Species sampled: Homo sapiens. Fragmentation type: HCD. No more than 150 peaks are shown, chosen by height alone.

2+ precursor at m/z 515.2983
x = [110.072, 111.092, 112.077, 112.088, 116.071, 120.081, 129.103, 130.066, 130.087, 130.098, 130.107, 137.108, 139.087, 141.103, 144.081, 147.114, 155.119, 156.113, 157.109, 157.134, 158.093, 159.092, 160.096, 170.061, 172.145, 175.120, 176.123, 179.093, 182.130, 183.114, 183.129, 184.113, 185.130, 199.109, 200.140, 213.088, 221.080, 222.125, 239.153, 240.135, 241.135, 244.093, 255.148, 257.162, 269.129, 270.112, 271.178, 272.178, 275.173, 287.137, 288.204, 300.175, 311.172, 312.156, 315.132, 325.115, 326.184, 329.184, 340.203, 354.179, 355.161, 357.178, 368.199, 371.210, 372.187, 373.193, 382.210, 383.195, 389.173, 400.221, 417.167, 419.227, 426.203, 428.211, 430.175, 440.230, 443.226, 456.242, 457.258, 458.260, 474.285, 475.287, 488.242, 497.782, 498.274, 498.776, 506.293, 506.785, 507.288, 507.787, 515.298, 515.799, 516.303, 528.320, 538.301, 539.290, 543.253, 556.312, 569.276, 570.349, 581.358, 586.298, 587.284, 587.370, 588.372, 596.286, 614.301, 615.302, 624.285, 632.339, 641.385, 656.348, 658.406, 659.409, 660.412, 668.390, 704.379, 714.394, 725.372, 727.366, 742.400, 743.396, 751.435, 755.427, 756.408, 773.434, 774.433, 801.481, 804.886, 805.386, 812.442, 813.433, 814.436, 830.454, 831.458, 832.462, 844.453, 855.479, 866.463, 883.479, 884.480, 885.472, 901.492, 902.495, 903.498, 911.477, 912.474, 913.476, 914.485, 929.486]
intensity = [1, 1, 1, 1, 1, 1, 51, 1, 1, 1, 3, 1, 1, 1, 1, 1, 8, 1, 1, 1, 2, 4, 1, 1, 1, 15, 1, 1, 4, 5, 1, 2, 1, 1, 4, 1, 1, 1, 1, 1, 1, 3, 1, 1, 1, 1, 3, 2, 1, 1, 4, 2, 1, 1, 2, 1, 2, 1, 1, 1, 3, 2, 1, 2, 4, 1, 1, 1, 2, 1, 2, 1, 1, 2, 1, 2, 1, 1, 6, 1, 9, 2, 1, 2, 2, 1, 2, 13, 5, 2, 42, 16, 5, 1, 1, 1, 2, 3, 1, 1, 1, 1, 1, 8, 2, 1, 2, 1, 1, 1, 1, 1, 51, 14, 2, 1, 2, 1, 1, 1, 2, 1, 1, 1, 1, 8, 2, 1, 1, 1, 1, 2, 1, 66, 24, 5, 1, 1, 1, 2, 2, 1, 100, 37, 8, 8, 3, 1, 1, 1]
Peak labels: y1 +R at 175.120; y2 +L at 288.204; y3 +W at 474.285; y4 +L at 587.370; y5 +A at 658.406; y6 +D at 773.434; y7 +G at 830.454; y8 +A at 901.492; b2 +KA at 200.140; b3 +G at 257.162; b4 +D at 372.187; b5 +A at 443.226; b6 +L at 556.312; b8 +WL at 855.479; y1-H2O at 157.109; y1-NH3 at 158.093; y2-NH3 at 271.178; y3-NH3 at 457.258; y5-NH3 at 641.385; y6-H2O at 755.427; y6-NH3 at 756.408; y7-H2O at 812.442; y7-NH3 at 813.433; y8-H2O at 883.479; b2-H2O at 182.130; b2-NH3 at 183.114; b3-H2O at 239.153; b3-NH3 at 240.135; b4-H2O at 354.179; b4-NH3 at 355.161; b5-NH3 at 426.203; b6-H2O at 538.301; a2 at 172.145; a6 at 528.320; precursor-H2O++ at 506.293; precursor-NH3++ at 506.785; precursor++ at 515.298; internal AL-CO at 157.134; internal AL at 185.130; internal AGD at 244.093; internal AGDA at 315.132; internal GDAL at 357.178; internal ALW at 371.210; imm. R-NH3 at 112.088; imm. W at 159.092; imm. W iso1 at 160.096; y1 iso1 at 176.123; b4 iso1 at 373.193; y3-NH3 iso1 at 458.260; y3 iso1 at 475.287; precursor-NH3++ iso1 at 507.288; precursor-NH3++ iso2 at 507.787; precursor++ iso1 at 515.799; precursor++ iso2 at 516.303; y4 iso1 at 588.372; y5 iso1 at 659.409; y5 iso2 at 660.412; y6 iso1 at 774.433; y7-NH3 iso1 at 814.436; y7 iso1 at 831.458; y7 iso2 at 832.462; y8-H2O iso1 at 884.480; y8 iso1 at 902.495; y8 iso2 at 903.498
Match: KAGDALWLR
Chance of being right: 99%
Modifications: none | Monoisotopic mass: 1028.5767 Da | Error: +5.2 ppm | Matched intensity: 78% | Bond coverage: 8 of 8